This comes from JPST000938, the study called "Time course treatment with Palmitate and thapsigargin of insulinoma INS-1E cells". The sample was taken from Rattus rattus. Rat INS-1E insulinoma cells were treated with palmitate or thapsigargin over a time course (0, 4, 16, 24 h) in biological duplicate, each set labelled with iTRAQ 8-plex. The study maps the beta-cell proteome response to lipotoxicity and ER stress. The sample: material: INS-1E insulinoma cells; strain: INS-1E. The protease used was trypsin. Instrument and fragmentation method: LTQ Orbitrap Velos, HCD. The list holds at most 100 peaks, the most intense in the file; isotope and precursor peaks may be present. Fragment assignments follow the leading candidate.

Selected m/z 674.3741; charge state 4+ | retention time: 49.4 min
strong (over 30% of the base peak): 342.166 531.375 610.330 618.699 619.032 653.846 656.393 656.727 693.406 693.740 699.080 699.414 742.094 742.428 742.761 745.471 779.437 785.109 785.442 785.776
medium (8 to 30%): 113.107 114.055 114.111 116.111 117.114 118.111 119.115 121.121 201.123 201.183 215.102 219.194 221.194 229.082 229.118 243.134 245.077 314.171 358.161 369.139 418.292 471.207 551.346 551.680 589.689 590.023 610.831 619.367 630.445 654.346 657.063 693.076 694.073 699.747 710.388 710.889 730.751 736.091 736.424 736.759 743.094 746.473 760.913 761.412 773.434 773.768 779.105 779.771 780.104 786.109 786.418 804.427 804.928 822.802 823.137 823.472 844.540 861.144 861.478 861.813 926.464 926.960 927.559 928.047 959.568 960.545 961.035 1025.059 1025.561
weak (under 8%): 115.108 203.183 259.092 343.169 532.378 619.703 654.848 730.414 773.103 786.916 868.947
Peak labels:
m/z 113.107: tag reporter
m/z 114.111: tag reporter
m/z 115.108: tag reporter
m/z 116.111: tag reporter
m/z 117.114: tag reporter
m/z 118.111: tag reporter
m/z 119.115: tag reporter
m/z 121.121: tag reporter
m/z 201.123: int LS
m/z 229.082: b2
m/z 229.118: int DL
m/z 243.134: int LE
m/z 245.077: int DE
m/z 259.092: int EE
m/z 314.171: a3
m/z 342.166: b3
m/z 343.169: b3 iso1
m/z 358.161: int DLE
m/z 471.207: b4
m/z 532.378: int K[iTRAQ8plex]V
m/z 551.346: y9+++
m/z 551.680: y9+++ iso1
m/z 589.689: y10+++
m/z 590.023: y10+++ iso1
m/z 618.699: y11+++
m/z 619.032: y11+++ iso1
m/z 619.367: y11+++ iso2
m/z 619.703: y11+++ iso3
m/z 656.393: y12+++
m/z 656.727: y12+++ iso1
m/z 657.063: y12+++ iso2
m/z 699.080: y13+++
m/z 699.414: y13+++ iso1
m/z 699.747: y13+++ iso2
m/z 742.094: y14+++
m/z 742.428: y14+++ iso1
m/z 742.761: y14+++ iso2
m/z 743.094: y14+++ iso3
m/z 785.109: y15+++
m/z 785.442: y15+++ iso1
m/z 785.776: y15+++ iso2
m/z 786.109: y15+++ iso3
m/z 822.802: y16+++
m/z 823.137: y16+++ iso1
m/z 823.472: y16+++ iso2
m/z 861.144: y17+++
m/z 861.478: y17+++ iso1
m/z 861.813: y17+++ iso2
Candidate peptides:
* [Acetyl]-ADLEEQLSDEEK[iTRAQ8plex]VRIAAK[iTRAQ8plex] (prob. 0.99)
Mods: acetylation on the N-terminus, an iTRAQ 8-plex tag on K12 and an iTRAQ 8-plex tag on K18 | Molecular formula: C102[13C]14H196N30[15N]2O40 | Theoretical neutral mass: 2693.4697 Da | Mass error: -0.9 ppm | Intensity explained: 61% | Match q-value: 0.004 | Observed mass: 2693.467 Da